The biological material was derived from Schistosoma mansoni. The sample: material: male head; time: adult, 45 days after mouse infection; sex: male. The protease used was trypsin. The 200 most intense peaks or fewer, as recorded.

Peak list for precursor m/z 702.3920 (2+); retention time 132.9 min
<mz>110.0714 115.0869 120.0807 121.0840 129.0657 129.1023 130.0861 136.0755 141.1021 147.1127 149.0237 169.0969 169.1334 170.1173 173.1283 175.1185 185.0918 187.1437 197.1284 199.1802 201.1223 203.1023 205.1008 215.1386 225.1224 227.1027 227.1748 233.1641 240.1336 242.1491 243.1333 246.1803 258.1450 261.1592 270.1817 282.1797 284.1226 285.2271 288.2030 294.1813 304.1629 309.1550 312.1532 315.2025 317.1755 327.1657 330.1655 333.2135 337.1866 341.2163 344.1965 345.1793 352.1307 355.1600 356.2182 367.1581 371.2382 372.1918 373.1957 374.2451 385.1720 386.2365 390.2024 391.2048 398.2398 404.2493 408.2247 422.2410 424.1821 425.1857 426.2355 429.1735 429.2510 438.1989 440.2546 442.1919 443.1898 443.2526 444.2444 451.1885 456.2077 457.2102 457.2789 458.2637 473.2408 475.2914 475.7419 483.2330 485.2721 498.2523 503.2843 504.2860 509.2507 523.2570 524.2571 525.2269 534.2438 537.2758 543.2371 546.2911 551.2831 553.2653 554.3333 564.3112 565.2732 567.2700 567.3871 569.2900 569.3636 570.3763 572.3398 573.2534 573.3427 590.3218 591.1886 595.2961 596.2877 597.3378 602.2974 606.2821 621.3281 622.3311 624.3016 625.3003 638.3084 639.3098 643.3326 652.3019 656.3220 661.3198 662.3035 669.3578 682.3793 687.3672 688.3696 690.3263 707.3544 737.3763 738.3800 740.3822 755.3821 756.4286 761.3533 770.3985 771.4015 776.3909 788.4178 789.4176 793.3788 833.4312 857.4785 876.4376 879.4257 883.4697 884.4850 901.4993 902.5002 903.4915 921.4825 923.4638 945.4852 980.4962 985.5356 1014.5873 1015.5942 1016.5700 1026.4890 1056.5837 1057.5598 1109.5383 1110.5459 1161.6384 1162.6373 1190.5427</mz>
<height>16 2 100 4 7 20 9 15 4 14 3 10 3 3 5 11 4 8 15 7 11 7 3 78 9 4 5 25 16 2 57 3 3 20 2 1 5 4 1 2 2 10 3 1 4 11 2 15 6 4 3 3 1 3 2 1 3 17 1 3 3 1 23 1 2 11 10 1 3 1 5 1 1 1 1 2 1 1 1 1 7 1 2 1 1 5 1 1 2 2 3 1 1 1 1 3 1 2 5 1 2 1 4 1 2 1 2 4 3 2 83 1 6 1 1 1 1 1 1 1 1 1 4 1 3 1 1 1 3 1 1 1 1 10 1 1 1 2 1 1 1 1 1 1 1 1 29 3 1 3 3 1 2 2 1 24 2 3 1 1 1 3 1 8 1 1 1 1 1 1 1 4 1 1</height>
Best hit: EIFLLTDPAASVK [99%]
Modified residues: none | Elemental formula: C65H106N14O20 | Explained intensity: 70% | Bonds covered: 11 of 12 | Species: Schistosoma mansoni | Neutral mass: 1402.769 Da | Order taken from the database: E1-I2
Assignments:
| m/z | ion |
|---|---|
| 120.0807 | immonium F |
| 121.0840 | immonium F isotope |
| 129.1023 | y1-H2O+ |
| 130.0861 | y1-NH3+ |
| 141.1021 | internal PA-CO |
| 147.1127 | y1+ |
| 169.0969 | internal PA |
| 199.1802 | internal LL-CO |
| 215.1386 | a2+ |
| 225.1224 | b2-H2O+ |
| 227.1748 | internal LL |
| 233.1641 | internal IF-CO |
| 240.1336 | internal PAA |
| 243.1333 | b2+ |
| 246.1803 | y2+ |
| 258.1450 | internal ASV |
| 261.1592 | internal IF |
| 284.1226 | internal DPA |
| 312.1532 | internal LTD-H2O |
| 315.2025 | y3-H2O+ |
| 327.1657 | internal PAAS |
| 330.1655 | internal LTD |
| 333.2135 | y3+ |
| 355.1600 | internal DPAA |
| 372.1918 | b3-H2O+ |
| 373.1957 | b3-H2O+ isotope |
| 374.2451 | internal IFL |
| 385.1720 | internal TDPA |
| 386.2365 | y4-H2O+ |
| 390.2024 | b3+ |
| 391.2048 | b3+ isotope |
| 404.2493 | y4+ |
| 426.2355 | internal PAASV |
| 443.2526 | internal LLTD |
| 457.2789 | y5-H2O+ |
| 458.2637 | y5-NH3+ |
| 475.2914 | y5+ |
| 485.2721 | b4-H2O+ |
| 503.2843 | b4+ |
| 504.2860 | b4+ isotope |
| 554.3333 | y6-H2O+ |
| 572.3398 | y6+ |
| 573.3427 | y6+ isotope |
| 669.3578 | y7-H2O+ |
| 687.3672 | y7+ |
| 688.3696 | y7+ isotope |
| 770.3985 | y8-H2O+ |
| 771.4015 | y8-H2O+ isotope |
| 788.4178 | y8+ |
| 789.4176 | y8+ isotope |
| 884.4850 | y9-NH3+ |
| 901.4993 | y9+ |
| 902.5002 | y9+ isotope |
| 1014.5873 | y10+ |
| 1015.5942 | y10+ isotope |
| 1161.6384 | y11+ |
| 1162.6373 | y11+ isotope |